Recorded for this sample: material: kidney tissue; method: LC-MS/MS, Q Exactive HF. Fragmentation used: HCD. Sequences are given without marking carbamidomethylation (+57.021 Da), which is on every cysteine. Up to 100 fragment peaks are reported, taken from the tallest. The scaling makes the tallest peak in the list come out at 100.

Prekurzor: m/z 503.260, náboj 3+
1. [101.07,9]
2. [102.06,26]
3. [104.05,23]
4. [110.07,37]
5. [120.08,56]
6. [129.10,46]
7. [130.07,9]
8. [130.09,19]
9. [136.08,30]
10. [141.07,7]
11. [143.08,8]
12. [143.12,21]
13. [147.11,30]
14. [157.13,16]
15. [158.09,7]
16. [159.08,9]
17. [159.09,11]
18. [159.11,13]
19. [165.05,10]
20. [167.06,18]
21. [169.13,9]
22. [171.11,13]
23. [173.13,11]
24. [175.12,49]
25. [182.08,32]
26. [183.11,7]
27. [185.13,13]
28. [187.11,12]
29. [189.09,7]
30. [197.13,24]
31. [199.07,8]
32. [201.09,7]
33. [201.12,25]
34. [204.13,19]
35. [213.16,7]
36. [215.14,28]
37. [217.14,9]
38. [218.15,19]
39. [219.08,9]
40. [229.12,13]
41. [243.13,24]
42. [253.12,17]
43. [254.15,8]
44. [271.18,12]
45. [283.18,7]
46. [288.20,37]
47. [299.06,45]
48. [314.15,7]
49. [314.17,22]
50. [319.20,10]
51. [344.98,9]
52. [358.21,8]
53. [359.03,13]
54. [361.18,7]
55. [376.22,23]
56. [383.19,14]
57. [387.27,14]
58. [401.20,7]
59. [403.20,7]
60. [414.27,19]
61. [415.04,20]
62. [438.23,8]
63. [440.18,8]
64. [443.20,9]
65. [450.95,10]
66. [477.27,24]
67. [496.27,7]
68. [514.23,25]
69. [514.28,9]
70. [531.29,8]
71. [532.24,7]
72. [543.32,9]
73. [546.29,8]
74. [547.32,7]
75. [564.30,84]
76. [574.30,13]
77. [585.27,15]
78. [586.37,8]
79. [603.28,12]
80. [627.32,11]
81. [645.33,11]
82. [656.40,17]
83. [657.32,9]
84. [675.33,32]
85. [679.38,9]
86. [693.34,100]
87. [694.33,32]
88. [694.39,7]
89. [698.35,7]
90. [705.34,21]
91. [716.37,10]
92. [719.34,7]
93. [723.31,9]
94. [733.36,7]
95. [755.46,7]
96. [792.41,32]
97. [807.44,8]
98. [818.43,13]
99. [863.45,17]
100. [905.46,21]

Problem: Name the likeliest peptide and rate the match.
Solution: LEALSMAVESTGTAK 99%

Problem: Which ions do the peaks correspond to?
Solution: 147.11 = y1, 218.15 = y2, 319.20 = y3, 376.22 = y4, 477.27 = y5, 564.30 = y6, 693.34 = y7, 792.41 = y8, 863.45 = y9, 243.13 = b2, 314.17 = b3, 514.28 = b5, 645.33 = b6, 716.37 = b7, 129.10 = y1-H2O, 130.09 = y1-NH3, 201.12 = y2-NH3, 358.21 = y4-H2O, 546.29 = y6-H2O, 675.33 = y7-H2O, 496.27 = b5-H2O, 627.32 = b6-H2O, 698.35 = b7-H2O, 215.14 = a2, 401.20 = internal EALS, 403.20 = internal ALSM, 102.06 = E immonium, 104.05 = M immonium

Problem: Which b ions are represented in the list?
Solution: b2, b3, b5, b6 and b7.

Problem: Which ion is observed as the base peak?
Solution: m/z 693.34 is labelled y7, which refers to the last 7 residues (ESTGTAK), charge 1+.

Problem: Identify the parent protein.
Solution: Major vault protein (MVP, Q14764), residues 709 to 723.

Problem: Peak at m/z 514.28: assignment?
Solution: That peak, m/z 514.28, is b5: the first 5 residues (LEALS), charge 1+.